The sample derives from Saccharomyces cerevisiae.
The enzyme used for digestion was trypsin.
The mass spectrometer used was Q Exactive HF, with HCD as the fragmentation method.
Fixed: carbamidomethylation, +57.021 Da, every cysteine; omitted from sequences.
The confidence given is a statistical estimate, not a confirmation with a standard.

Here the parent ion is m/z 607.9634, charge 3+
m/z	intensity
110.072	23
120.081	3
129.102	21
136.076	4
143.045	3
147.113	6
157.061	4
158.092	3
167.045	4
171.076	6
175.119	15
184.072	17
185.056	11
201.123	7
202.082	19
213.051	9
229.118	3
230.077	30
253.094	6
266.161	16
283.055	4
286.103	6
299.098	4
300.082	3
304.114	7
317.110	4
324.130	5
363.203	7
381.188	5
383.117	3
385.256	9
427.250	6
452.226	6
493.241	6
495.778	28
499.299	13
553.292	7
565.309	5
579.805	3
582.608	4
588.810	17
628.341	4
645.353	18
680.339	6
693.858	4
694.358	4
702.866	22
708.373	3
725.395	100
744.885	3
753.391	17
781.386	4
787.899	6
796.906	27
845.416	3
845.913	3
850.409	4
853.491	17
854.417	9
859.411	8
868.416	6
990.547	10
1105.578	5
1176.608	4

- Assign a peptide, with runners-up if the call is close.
  1) NDSTDLADHKPENPIR, 99%

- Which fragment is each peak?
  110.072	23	H immonium
120.081	3	?
129.102	21	?
136.076	4	?
143.045	3	?
147.113	6	?
157.061	4	?
158.092	3	y1-NH3
167.045	4	?
171.076	6	?
175.119	15	y1
184.072	17	?
185.056	11	?
201.123	7	int. DL-CO
202.082	19	a2
213.051	9	b2-NH3
229.118	3	int. DL
230.077	30	b2
253.094	6	int. DH
266.161	16	int. HK
283.055	4	?
286.103	6	int. DST-H2O
299.098	4	b3-H2O
300.082	3	b3-NH3
304.114	7	int. DST
317.110	4	b3
324.130	5	int. ADH
363.203	7	y6²⁺
381.188	5	int. DHK
383.117	3	?
385.256	9	y3
427.250	6	y7²⁺
452.226	6	int. ADHK
493.241	6	?
495.778	28	y8²⁺
499.299	13	y4
553.292	7	y9²⁺
565.309	5	?
579.805	3	y10-H2O²⁺
582.608	4	?
588.810	17	y10²⁺
628.341	4	y5
645.353	18	y11²⁺
680.339	6	?
693.858	4	y12-H2O²⁺
694.358	4	y12-NH3²⁺
702.866	22	y12²⁺
708.373	3	y6-NH3
725.395	100	y6
744.885	3	?
753.391	17	y13²⁺
781.386	4	?
787.899	6	y14-H2O²⁺
796.906	27	y14²⁺
845.416	3	y15-H2O²⁺
845.913	3	y15-NH3²⁺
850.409	4	?
853.491	17	y7
854.417	9	y15²⁺
859.411	8	?
868.416	6	?
990.547	10	y8
1105.578	5	y9
1176.608	4	y10